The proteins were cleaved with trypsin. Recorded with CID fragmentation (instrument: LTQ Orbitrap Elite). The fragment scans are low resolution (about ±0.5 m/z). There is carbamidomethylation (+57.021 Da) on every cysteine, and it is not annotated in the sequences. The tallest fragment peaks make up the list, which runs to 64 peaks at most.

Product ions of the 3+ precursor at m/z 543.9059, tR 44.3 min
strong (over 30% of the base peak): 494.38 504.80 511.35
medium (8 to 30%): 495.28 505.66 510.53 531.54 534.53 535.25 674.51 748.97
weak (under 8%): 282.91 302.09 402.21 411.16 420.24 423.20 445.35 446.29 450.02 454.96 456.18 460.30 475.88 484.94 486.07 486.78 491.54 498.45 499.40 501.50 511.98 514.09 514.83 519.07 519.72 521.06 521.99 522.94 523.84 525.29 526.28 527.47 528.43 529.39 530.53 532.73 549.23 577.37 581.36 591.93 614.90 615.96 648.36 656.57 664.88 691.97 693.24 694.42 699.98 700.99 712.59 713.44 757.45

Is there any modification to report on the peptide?
Yes. What should be reported: phosphorylation on S2.

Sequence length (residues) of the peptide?
Number of residues: 13.

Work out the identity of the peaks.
{"402.21": "y_3+ +NLR", "693.24": "y_5+ +YQ", "674.51": "y_11++", "510.53": "y_8-H2O++", "748.97": "y_12-H2O++", "420.24": "b_8-H3PO4++", "511.35": "p-H3PO4+++", "694.42": "y_5+ iso1"}

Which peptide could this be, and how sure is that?
DS[+79.9663]PGRESQYQNLR
Estimated probability: 0.98

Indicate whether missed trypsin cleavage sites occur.
The sequence shows 1: after R5.

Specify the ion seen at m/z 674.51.
The ion y_11++ accounts for m/z 674.51: the last 11 residues (PGRESQYQNLR), charge 2+.

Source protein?
IQ motif and SEC7 domain-containing protein 2 (Iqsec2, Q5DU25), residues 81 to 93.